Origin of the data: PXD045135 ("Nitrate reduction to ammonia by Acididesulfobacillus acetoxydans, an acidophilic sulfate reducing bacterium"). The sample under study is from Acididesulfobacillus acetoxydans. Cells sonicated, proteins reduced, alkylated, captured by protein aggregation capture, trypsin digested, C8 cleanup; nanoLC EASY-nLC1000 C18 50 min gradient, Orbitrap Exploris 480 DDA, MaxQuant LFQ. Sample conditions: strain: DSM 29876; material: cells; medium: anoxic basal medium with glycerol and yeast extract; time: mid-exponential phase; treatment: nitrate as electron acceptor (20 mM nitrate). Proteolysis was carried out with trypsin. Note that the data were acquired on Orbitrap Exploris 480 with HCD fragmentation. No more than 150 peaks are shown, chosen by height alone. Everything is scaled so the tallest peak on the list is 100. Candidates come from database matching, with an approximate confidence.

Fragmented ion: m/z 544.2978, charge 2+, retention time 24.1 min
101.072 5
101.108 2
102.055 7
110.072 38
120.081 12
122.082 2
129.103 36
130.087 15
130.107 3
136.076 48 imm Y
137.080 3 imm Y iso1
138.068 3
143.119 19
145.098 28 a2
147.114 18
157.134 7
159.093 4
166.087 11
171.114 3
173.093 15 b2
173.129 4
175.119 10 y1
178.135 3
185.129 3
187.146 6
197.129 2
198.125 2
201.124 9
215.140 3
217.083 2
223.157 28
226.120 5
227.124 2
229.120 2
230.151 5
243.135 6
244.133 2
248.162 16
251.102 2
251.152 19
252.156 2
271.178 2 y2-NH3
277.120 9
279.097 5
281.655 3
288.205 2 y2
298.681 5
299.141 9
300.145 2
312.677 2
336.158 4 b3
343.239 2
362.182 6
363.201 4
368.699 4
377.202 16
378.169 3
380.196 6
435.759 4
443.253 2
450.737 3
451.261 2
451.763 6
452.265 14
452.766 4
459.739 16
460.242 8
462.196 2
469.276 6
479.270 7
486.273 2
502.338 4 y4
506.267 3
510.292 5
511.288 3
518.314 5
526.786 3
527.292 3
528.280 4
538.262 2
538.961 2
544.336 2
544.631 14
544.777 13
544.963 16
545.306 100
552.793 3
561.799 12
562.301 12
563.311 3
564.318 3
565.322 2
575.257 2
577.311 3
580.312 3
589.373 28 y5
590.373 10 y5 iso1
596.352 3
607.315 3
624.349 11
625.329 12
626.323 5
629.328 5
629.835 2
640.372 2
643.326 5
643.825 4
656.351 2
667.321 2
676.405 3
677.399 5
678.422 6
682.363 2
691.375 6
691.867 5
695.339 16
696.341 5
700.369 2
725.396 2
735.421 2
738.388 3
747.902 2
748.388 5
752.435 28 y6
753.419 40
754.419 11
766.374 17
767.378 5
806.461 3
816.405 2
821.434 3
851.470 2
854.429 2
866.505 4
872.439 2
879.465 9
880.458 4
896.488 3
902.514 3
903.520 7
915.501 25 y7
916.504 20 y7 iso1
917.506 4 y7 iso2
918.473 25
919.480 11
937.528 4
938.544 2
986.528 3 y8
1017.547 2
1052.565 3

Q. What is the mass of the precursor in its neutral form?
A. Subtract 1.00728 from the m/z and multiply the result by 2: 1086.581 Da.

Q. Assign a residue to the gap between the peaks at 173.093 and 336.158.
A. The gap amounts to 163.065; the matching residue is tyrosine (Y) at residue mass 163.063.

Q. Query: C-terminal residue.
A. It is arginine (R).

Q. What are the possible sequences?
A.
- TAYYSTLLR [secure]
Another precursor seems to contribute: HIEVTDALKDYVTK, charge 3, m/z 544.63; its peaks: 147.114 y1, 248.162 y2, 251.152 b2, 380.196 b3, 510.292 y4, 580.312 b5, 695.339 b6, 753.419 y6, 766.374 b7, 866.505 y7, 879.465 b8, 1052.565 y9